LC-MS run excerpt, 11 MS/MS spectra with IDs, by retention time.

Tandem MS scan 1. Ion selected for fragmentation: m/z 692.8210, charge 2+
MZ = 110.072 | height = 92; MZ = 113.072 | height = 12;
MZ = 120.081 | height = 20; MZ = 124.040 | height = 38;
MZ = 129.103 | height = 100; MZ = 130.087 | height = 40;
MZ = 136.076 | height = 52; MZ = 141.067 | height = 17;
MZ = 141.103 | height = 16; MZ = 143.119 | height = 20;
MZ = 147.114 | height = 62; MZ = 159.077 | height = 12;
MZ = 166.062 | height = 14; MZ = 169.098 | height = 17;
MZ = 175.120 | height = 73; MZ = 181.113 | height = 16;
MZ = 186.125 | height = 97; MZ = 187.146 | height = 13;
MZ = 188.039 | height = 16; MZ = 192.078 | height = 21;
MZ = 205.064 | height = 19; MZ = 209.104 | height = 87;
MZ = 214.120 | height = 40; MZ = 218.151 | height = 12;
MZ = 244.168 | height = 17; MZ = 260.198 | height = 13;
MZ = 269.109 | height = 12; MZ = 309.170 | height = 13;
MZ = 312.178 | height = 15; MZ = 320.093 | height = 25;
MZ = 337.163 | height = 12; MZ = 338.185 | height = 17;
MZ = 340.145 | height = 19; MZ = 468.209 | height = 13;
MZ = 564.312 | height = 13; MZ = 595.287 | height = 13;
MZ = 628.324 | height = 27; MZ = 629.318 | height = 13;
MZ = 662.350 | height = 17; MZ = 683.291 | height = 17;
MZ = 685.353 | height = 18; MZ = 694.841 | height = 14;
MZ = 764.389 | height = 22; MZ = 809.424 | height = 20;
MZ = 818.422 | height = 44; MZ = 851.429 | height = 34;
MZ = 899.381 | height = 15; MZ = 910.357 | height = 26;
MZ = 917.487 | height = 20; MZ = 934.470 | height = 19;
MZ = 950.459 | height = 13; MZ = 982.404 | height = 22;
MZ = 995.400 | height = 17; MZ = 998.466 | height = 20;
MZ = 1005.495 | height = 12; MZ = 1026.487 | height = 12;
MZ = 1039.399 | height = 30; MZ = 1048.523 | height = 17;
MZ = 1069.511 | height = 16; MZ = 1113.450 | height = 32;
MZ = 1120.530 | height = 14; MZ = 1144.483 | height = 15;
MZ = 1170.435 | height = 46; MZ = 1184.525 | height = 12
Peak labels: 175.120 -> y1+ | 136.076 -> imm Y | 809.424 -> y6+ | 141.067 -> b2-H2O+ | 338.185 -> y2+ | 595.287 -> y4+ | 159.077 -> b2+
Best candidate: GTSNSETLQEYR
P(correct): 90%
PTMs: none
Likely also present: GAAHMVPYAQPSR, charge 2, m/z 692.84; its peaks: 337.163 -> b4+ | 468.209 -> b5+ | 818.422 -> y7+ | 917.487 -> y8+ | 1026.487 -> b10+

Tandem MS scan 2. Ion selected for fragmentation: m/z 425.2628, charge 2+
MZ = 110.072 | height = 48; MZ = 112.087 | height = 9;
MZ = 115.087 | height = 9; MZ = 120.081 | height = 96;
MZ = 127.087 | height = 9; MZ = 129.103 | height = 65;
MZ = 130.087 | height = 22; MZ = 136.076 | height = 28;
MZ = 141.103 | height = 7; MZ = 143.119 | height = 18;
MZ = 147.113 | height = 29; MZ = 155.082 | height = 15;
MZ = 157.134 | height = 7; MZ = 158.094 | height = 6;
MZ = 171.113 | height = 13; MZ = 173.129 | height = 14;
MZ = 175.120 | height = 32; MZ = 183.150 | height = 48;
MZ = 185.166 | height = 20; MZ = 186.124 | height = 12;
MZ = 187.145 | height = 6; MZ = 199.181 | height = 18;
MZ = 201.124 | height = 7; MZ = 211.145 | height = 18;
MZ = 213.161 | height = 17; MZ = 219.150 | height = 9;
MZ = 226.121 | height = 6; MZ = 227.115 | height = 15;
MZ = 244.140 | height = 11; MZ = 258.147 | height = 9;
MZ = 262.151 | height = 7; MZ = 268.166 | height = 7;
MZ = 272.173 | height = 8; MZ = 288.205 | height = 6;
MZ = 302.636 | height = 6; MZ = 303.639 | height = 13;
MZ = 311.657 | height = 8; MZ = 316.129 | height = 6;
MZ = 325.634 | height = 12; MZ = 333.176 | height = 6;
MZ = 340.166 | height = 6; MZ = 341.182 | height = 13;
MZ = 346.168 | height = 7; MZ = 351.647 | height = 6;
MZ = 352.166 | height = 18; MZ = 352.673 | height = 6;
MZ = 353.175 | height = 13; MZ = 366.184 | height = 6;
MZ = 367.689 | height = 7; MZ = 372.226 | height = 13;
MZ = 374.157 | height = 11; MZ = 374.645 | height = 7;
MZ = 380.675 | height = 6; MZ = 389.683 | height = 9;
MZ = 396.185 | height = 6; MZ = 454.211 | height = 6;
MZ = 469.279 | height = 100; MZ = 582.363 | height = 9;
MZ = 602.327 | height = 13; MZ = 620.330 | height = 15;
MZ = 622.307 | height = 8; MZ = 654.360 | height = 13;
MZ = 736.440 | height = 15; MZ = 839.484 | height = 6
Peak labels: 469.279 -> y4+ | 129.103 -> y1-H2O+ | 147.113 -> y1+ | 130.087 -> y1-NH3+ | 143.119 -> a2+ | 736.440 -> y7+ | 171.113 -> b2+ | 372.226 -> y3+ | 258.147 -> y2-NH3+ | 582.363 -> y5+ | 268.166 -> b3+
Best candidate: LGPLPPQK
P(correct): 99%
PTMs: none

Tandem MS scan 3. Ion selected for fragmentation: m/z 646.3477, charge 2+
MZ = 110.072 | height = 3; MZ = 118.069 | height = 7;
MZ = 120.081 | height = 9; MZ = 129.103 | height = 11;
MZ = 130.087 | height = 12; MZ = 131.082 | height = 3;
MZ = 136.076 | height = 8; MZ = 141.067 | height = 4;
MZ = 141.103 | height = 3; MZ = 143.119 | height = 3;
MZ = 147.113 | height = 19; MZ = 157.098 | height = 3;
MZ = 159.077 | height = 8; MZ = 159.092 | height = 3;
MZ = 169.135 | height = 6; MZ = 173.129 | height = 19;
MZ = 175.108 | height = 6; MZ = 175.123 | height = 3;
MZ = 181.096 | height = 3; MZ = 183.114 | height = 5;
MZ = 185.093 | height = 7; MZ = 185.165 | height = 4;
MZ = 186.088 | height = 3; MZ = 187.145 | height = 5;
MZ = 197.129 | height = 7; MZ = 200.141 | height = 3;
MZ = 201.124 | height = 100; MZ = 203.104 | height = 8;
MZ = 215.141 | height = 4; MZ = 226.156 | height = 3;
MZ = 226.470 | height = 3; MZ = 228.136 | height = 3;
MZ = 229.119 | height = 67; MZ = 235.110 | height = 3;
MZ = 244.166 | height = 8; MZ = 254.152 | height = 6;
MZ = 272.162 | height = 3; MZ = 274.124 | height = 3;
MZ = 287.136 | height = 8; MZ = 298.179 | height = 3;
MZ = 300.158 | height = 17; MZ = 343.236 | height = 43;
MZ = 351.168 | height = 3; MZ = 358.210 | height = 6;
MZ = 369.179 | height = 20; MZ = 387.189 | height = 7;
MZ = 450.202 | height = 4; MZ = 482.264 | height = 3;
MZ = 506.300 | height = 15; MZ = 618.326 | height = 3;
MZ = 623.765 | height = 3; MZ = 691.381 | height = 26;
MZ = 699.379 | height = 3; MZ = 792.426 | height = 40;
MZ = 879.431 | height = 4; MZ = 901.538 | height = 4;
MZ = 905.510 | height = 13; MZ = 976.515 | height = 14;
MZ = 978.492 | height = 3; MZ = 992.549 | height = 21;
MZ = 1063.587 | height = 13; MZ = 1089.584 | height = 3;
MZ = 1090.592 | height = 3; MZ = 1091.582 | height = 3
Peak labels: 201.124 -> a2+ | 229.119 -> b2+ | 343.236 -> y3+ | 792.426 -> y7+ | 691.381 -> y6+ | 992.549 -> y9+ | 369.179 -> b4-H2O+ | 147.113 -> y1+ | 300.158 -> b3+ | 506.300 -> y4+ | 1063.587 -> y10+ | 905.510 -> y8+ | 130.087 -> y1-NH3+ | 129.103 -> y1-H2O+ | 136.076 -> imm Y | 159.077 -> int(AS) | 287.136 -> int(TGQ) | 197.129 -> int(PV) | 387.189 -> b4+ | 169.135 -> int(PV-CO) | 187.145 -> int(IT-CO) | 141.067 -> int(AS-H2O) | 215.141 -> int(IT) | 450.202 -> int(TGQY) | 131.082 -> int(AS-CO) | 186.088 -> int(GQ) | 482.264 -> b5-H2O+ | 272.162 -> a3+
Best candidate: DLASITGQYPVK
P(correct): 99%
PTMs: none

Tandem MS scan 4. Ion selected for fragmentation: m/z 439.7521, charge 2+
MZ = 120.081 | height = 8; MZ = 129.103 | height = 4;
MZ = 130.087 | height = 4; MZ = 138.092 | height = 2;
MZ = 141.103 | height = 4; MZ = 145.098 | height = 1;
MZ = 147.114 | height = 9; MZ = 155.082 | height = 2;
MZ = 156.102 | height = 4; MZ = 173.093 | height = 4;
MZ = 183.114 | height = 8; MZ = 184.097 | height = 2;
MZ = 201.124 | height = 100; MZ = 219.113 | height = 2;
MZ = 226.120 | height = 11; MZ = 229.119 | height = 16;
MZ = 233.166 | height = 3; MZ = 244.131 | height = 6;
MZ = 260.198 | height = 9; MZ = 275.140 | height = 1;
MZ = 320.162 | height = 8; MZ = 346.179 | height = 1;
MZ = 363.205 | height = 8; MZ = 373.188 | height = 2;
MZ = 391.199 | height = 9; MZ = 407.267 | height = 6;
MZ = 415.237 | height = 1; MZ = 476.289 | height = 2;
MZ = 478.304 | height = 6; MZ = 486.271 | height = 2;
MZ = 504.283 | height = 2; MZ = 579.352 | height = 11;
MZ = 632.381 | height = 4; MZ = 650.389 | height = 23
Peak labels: 201.124 -> a2+ | 650.389 -> y6+ | 229.119 -> b2+ | 226.120 -> int(ATA-H2O) | 579.352 -> y5+ | 260.198 -> y2+ | 147.114 -> y1+ | 391.199 -> int(ATAF) | 320.162 -> int(TAF) | 120.081 -> imm F | 244.131 -> int(ATA) | 478.304 -> y4+ | 407.267 -> y3+ | 129.103 -> y1-H2O+ | 173.093 -> int(AT) | 130.087 -> y1-NH3+ | 632.381 -> y6-H2O+ | 219.113 -> int(AF) | 155.082 -> int(AT-H2O) | 145.098 -> int(AT-CO)
Best candidate: DLATAFIK
P(correct): 99%
PTMs: none

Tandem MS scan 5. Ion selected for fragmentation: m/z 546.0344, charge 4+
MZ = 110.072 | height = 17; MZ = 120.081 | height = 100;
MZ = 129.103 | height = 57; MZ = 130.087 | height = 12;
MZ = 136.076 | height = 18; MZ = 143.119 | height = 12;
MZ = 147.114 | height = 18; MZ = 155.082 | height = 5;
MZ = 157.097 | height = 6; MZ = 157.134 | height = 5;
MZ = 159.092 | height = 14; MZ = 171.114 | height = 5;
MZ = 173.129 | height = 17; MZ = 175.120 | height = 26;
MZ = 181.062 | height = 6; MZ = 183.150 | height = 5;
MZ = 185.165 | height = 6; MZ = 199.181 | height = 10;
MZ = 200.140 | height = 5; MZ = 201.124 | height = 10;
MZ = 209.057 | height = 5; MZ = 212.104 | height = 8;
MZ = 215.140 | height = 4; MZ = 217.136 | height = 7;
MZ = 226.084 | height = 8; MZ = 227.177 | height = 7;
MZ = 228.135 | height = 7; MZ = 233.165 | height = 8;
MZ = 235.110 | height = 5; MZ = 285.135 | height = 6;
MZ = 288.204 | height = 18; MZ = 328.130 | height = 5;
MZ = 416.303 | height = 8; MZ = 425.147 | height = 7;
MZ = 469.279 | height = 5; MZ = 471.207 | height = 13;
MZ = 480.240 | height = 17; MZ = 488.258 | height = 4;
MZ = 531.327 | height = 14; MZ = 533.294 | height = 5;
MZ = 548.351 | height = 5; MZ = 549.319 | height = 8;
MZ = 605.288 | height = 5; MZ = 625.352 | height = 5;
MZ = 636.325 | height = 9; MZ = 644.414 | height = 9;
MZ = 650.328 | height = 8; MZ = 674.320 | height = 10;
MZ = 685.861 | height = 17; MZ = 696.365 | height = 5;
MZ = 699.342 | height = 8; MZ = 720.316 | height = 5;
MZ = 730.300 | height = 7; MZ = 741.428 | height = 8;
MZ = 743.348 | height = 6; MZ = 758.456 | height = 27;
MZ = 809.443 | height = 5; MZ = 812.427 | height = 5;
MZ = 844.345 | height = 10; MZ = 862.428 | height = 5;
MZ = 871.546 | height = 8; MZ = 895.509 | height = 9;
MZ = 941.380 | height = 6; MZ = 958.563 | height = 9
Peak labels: 120.081 -> imm F | 758.456 -> y6+ | 175.120 -> y1+ | 531.327 -> y4+ | 644.414 -> y5+ | 958.563 -> y8+ | 226.084 -> b2-H2O+ | 416.303 -> y3+ | 871.546 -> y7+ | 741.428 -> y6-NH3+ | 200.140 -> y3-NH3++
Best candidate: ENFDFRPGM[Oxidation]ISINLDLKR
P(correct): 90%
PTMs: oxidation on M9

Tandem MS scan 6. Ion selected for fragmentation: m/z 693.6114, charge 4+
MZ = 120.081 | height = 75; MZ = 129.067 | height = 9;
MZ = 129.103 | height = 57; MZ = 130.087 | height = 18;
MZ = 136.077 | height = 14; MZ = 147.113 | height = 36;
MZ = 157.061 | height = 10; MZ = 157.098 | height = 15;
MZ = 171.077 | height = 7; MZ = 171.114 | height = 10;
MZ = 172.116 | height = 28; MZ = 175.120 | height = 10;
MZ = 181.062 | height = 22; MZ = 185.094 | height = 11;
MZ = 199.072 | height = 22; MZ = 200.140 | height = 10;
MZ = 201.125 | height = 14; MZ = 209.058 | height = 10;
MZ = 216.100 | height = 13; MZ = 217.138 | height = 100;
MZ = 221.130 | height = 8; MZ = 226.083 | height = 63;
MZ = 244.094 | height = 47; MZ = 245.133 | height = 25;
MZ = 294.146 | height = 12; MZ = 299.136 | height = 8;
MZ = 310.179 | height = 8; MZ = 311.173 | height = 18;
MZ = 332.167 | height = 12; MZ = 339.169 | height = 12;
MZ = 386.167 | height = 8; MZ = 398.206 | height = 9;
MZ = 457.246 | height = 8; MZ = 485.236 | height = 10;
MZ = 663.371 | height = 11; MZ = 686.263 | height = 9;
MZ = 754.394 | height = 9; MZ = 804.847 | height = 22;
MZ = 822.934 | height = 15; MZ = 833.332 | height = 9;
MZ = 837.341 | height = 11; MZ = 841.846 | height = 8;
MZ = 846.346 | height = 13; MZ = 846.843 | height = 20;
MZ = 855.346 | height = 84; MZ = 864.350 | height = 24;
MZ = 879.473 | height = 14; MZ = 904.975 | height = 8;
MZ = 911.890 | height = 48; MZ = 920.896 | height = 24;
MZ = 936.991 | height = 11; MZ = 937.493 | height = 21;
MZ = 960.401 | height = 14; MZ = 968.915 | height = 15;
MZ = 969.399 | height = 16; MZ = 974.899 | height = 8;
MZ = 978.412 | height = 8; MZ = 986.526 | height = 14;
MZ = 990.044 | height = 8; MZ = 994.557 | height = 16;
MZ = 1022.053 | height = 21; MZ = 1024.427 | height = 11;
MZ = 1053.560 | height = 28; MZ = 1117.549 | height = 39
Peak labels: 217.138 -> a2+ | 1117.549 -> y9+ | 1053.560 -> y9-CH4SO+ | 245.133 -> b2+ | 937.493 -> y16++ isotope | 1022.053 -> y18++ | 822.934 -> y14++ | 879.473 -> y15++ | 136.077 -> imm Y | 986.526 -> y17++ | 332.167 -> b3+ | 936.991 -> y16++ | 175.120 -> y1+ | 398.206 -> int(PSNV) | 754.394 -> y6+ | 299.136 -> int(PSN) | 990.044 -> y18-CH4SO++ | 386.167 -> int(SPSN)
Best candidate: MISPSNVAVDIGQTLKPHEYIGM[Oxidation]VR
P(correct): 90%
PTMs: oxidation on M23

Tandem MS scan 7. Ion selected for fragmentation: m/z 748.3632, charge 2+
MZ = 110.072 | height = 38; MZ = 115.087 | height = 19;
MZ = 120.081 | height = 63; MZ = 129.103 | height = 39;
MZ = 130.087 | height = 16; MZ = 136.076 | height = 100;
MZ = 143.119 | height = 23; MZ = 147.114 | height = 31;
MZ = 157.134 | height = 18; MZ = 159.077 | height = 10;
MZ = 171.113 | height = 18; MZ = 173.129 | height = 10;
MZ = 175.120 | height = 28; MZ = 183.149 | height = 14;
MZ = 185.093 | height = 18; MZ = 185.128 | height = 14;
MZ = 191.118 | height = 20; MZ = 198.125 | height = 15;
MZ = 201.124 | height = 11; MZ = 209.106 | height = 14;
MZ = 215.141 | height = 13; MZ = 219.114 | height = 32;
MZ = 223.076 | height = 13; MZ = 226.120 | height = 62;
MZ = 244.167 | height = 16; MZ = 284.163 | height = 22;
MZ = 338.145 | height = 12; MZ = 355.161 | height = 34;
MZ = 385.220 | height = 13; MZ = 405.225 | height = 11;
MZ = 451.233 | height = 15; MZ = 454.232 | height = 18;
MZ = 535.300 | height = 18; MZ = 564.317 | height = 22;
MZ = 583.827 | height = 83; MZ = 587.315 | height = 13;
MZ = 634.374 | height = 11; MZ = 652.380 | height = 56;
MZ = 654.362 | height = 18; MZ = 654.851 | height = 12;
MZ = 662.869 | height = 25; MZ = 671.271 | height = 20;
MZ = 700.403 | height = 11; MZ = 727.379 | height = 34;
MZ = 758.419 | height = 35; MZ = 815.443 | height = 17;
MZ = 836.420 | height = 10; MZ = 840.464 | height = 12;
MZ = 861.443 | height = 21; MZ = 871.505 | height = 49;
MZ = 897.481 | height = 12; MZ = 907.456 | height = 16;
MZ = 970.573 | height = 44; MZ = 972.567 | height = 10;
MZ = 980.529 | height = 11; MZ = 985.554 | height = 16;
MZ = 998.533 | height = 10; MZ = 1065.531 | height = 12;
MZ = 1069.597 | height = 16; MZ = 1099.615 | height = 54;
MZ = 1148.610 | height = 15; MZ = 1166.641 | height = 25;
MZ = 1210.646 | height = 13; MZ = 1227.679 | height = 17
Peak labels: 120.081 -> imm F | 175.120 -> y1+ | 861.443 -> y9+ | 157.134 -> a2+ | 185.128 -> b2+ | 1065.531 -> y11+
Best candidate: AIMDGFGGGDLSISR
P(correct): 90%
PTMs: none

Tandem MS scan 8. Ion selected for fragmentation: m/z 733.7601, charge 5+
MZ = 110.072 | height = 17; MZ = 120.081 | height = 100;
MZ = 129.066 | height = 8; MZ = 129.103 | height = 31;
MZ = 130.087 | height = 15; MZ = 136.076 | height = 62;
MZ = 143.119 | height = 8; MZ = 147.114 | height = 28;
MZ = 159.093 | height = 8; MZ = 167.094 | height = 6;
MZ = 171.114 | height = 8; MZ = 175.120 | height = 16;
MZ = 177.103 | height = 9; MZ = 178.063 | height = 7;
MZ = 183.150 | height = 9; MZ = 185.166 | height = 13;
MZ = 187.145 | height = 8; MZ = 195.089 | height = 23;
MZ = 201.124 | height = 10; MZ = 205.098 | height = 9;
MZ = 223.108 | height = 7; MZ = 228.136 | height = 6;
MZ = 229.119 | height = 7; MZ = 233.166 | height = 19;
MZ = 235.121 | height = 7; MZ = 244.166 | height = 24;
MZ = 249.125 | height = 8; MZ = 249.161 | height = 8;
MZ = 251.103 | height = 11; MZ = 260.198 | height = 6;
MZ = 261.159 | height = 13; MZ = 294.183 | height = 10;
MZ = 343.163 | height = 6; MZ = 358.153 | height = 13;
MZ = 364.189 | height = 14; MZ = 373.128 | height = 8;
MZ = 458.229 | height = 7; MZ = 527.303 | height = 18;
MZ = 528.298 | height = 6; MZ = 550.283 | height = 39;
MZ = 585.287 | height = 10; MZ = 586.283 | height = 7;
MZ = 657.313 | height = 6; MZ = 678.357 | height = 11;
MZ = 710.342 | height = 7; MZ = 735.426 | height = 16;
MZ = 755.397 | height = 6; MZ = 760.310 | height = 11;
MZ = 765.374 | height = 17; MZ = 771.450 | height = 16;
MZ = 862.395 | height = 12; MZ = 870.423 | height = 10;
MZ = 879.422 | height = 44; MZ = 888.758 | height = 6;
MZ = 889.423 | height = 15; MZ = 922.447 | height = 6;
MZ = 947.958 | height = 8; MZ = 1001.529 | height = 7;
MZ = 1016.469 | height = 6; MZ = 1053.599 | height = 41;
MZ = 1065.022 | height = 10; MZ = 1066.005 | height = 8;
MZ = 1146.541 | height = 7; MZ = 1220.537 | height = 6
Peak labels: 120.081 -> imm F | 136.076 -> imm Y | 879.422 -> y16++ | 129.103 -> y1-H2O+ | 147.114 -> y1+ | 244.166 -> y2+ | 110.072 -> imm H | 771.450 -> y7+ | 130.087 -> y1-NH3+ | 1065.022 -> y19++ | 870.423 -> y16-H2O++ | 585.287 -> b6+ | 201.124 -> int(DI-CO) | 205.098 -> int(GF) | 177.103 -> int(GF-CO) | 143.119 -> int(IG-CO) | 947.958 -> y17++ | 171.114 -> int(IG) | 129.066 -> b2+ | 235.121 -> int(PH) | 229.119 -> int(DI) | 1001.529 -> b10+ | 1146.541 -> y20++ | 710.342 -> y19+++ | 755.397 -> b8+ | 888.758 -> b25+++ | 1016.469 -> y18++ | 922.447 -> b26+++
Best candidate: AGEDIVIGFVDSGIYPHHPSFSSHNTEPYGPLPK
P(correct): 90%
PTMs: none

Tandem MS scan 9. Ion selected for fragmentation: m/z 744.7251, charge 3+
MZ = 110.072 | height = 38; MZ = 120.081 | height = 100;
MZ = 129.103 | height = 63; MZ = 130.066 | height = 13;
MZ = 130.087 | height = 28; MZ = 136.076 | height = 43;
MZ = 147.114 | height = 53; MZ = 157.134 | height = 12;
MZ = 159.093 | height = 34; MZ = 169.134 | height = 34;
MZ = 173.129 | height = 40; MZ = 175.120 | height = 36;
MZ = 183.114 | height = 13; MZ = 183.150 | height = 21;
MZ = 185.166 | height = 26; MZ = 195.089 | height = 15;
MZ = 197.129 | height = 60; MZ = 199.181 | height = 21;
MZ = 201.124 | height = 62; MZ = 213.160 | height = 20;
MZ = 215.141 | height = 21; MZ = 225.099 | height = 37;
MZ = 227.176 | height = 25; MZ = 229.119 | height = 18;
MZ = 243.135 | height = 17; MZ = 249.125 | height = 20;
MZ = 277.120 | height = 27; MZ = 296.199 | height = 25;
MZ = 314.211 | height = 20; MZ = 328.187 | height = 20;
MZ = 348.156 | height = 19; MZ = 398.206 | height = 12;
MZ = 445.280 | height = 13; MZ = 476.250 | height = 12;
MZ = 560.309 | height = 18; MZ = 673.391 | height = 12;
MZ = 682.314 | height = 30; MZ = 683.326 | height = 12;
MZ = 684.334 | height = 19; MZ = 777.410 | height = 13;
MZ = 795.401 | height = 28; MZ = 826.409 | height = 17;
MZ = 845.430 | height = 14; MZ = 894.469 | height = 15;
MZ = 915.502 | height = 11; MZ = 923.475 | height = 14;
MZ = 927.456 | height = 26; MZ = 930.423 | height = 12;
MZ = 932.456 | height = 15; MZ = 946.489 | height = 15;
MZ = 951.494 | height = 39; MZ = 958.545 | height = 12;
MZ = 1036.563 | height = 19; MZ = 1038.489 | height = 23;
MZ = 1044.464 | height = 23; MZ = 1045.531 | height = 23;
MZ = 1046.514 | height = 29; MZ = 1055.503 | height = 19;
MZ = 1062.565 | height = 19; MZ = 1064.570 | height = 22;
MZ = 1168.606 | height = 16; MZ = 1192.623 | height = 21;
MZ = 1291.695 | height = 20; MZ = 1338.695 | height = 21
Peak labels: 129.103 -> y1-H2O+ | 147.114 -> y1+ | 951.494 -> b10+ | 110.072 -> imm H | 225.099 -> b2+ | 682.314 -> b7+ | 130.087 -> y1-NH3+ | 795.401 -> b8+ | 927.456 -> y9+ | 1038.489 -> y10-NH3+ | 1064.570 -> b11+ | 1338.695 -> y13+ | 1055.503 -> y10+ | 684.334 -> y6+ | 826.409 -> y8+ | 1168.606 -> y11+ | 894.469 -> b9+ | 130.066 -> y2-NH3++ | 398.206 -> b8++ | 476.250 -> b10++
Best candidate: SHGSIEALVGLIQTAAHGDVEK
P(correct): 99%
PTMs: none

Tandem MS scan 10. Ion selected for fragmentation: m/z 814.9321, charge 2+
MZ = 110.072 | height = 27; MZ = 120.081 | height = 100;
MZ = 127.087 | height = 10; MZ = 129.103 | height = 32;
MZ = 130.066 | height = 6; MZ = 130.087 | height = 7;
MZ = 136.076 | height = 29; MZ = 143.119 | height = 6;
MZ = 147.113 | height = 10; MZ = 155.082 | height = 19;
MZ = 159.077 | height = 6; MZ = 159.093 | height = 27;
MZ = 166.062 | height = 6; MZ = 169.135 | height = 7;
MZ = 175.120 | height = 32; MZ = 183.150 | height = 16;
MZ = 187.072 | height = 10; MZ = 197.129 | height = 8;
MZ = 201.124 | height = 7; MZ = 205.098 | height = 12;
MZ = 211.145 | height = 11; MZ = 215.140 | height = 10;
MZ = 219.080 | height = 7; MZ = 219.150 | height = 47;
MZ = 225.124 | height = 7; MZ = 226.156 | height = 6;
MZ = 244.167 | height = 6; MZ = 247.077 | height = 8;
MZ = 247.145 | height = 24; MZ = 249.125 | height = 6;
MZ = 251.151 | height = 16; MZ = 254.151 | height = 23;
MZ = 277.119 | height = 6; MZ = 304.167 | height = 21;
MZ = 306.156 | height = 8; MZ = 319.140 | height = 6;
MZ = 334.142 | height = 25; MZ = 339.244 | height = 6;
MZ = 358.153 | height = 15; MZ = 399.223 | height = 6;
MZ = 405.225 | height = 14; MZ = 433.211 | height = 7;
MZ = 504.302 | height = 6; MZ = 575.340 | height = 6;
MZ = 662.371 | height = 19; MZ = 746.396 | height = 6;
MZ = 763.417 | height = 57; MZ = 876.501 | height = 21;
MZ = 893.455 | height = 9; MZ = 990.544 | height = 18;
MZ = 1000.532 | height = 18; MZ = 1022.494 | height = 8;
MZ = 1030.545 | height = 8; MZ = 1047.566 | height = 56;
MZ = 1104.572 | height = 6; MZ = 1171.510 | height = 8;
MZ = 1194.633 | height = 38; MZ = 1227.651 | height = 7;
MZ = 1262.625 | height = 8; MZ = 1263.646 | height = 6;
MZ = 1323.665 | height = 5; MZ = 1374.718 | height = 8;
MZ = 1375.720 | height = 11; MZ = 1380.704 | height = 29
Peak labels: 120.081 -> imm F | 129.103 -> y1-H2O+ | 254.151 -> b3+ | 155.082 -> b2+ | 1000.532 -> y10+ | 1375.720 -> y13+ | 147.113 -> y1+ | 127.087 -> a2+ | 1262.625 -> y12+ | 130.087 -> y1-NH3+ | 226.156 -> a3+
Best candidate: GPVIFDPLGTAADVEK
P(correct): 90%
PTMs: none
Likely also present: VFGEFGNITSAVVMR, charge 2, m/z 813.92; its peaks: 175.120 -> y1+ | 247.145 -> b2+ | 304.167 -> b3+ | 433.211 -> b4+ | 504.302 -> y4+ | 662.371 -> y6+ | 763.417 -> y7+ | 876.501 -> y8+ | 990.544 -> y9+ | 1047.566 -> y10+ | 1194.633 -> y11+ | 1380.704 -> y13+

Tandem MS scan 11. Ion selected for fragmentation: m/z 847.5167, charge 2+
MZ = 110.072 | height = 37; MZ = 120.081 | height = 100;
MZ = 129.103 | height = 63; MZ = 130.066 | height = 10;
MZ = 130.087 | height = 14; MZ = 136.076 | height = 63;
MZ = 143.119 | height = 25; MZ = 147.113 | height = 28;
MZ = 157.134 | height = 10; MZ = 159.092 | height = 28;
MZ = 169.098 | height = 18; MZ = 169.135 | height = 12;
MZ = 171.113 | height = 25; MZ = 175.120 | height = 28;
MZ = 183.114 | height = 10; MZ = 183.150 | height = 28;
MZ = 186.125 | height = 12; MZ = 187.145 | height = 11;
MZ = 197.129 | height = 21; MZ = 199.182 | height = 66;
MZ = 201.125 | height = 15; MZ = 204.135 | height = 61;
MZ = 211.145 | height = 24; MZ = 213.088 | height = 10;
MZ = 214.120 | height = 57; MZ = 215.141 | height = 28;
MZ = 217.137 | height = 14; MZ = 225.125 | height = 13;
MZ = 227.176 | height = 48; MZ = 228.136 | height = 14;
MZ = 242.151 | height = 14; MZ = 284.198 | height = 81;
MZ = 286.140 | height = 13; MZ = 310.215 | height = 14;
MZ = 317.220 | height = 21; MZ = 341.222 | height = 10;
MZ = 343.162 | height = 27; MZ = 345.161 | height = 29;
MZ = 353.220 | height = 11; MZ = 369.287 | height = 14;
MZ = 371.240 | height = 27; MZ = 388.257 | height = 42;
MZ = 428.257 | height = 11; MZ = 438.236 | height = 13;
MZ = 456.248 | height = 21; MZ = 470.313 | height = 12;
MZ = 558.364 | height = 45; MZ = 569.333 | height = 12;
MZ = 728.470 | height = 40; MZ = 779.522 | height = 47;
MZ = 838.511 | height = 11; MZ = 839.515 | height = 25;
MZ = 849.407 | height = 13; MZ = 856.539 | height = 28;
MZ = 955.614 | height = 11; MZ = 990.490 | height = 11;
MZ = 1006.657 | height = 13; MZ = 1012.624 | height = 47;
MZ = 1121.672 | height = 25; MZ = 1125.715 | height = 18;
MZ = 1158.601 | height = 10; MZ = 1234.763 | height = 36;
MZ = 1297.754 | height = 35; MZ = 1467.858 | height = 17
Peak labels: 284.198 -> b3+ | 199.182 -> a2+ | 129.103 -> y1-H2O+ | 204.135 -> y2+ | 227.176 -> b2+ | 1012.624 -> y11+ | 558.364 -> y6+ | 388.257 -> y4+ | 728.470 -> y8+ | 1297.754 -> y14+ | 147.113 -> y1+ | 343.162 -> int(GLGD) | 317.220 -> y3+ | 1125.715 -> y12+ | 1467.858 -> y16+ | 130.087 -> y1-NH3+ | 228.136 -> int(GLG) | 242.151 -> int(GIA) | 286.140 -> int(LGD) | 186.125 -> y2-H2O+ | 569.333 -> b6+ | 838.511 -> b9+ | 341.222 -> int(LGLG)
Best candidate: ILGLGDLGVQGIGIAIGK
P(correct): 99%
PTMs: none

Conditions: Protease for the digest: trypsin. Fragmentation by HCD.